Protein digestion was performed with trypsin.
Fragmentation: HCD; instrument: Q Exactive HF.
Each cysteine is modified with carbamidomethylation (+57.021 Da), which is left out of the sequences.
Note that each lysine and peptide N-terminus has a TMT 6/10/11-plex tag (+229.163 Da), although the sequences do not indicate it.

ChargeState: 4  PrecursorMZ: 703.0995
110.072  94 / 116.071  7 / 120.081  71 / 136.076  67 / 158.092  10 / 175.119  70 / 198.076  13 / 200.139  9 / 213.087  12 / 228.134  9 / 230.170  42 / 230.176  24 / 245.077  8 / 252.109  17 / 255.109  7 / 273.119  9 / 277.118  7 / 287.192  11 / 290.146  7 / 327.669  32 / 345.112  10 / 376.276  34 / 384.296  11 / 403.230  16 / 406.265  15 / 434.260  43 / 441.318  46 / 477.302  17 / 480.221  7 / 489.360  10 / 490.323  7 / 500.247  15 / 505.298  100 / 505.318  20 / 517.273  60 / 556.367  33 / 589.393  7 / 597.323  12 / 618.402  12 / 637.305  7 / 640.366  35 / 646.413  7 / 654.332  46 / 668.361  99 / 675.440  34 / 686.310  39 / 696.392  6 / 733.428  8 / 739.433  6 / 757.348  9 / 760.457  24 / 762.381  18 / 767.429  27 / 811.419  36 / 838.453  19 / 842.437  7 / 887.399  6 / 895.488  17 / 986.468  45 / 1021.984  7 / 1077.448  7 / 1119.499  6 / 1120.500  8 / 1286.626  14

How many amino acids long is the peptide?
Length: 22 residues.

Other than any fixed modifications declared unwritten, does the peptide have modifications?
No, there is none to report.

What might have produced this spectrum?
  GFAYVQFEDVRDAEDALHNLDR - near certain, 99%

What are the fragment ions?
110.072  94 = H immonium / 116.071  7 = ? / 120.081  71 = F immonium / 136.076  67 = Y immonium / 158.092  10 = y1-NH3+ / 175.119  70 = y1+ / 198.076  13 = ? / 200.139  9 = int. VQ-CO / 213.087  12 = ? / 228.134  9 = int. VQ / 230.170  42 = cleaved tag / 230.176  24 = ? / 245.077  8 = int. ED / 252.109  17 = int. HN / 255.109  7 = ? / 273.119  9 = y2-NH3+ / 277.118  7 = int. FE / 287.192  11 = b1+ / 290.146  7 = y2+ / 327.669  32 = y5++ / 345.112  10 = ? / 376.276  34 = ? / 384.296  11 = ? / 403.230  16 = y3+ / 406.265  15 = a2+ / 434.260  43 = b2+ / 441.318  46 = ? / 477.302  17 = a3+ / 480.221  7 = int. HNLD / 489.360  10 = ? / 490.323  7 = ? / 500.247  15 = y4-NH3+ / 505.298  100 = b3+ / 505.318  20 = ? / 517.273  60 = y4+ / 556.367  33 = ? / 589.393  7 = ? / 597.323  12 = ? / 618.402  12 = ? / 637.305  7 = y5-NH3+ / 640.366  35 = a4+ / 646.413  7 = ? / 654.332  46 = y5+ / 668.361  99 = b4+ / 675.440  34 = ? / 686.310  39 = ? / 696.392  6 = ? / 733.428  8 = ? / 739.433  6 = a5+ / 757.348  9 = ? / 760.457  24 = ? / 762.381  18 = y13++ / 767.429  27 = b5+ / 811.419  36 = ? / 838.453  19 = y7+ / 842.437  7 = ? / 887.399  6 = ? / 895.488  17 = b6+ / 986.468  45 = b15++ / 1021.984  7 = b16++ / 1077.448  7 = ? / 1119.499  6 = ? / 1120.500  8 = ? / 1286.626  14 = b9+

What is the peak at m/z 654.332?
m/z 654.332 is y5+: the last 5 residues (HNLDR), charge 1+.

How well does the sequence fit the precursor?
Using the theoretical m/z of 703.0990, one obtains an error of +0.7 ppm.

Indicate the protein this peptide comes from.
Serine/arginine-rich splicing factor 10 (SRSF10, O75494), residues 52 to 73.

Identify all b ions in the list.
b1, b2, b3, b4, b5, b6, b9, b15 and b16.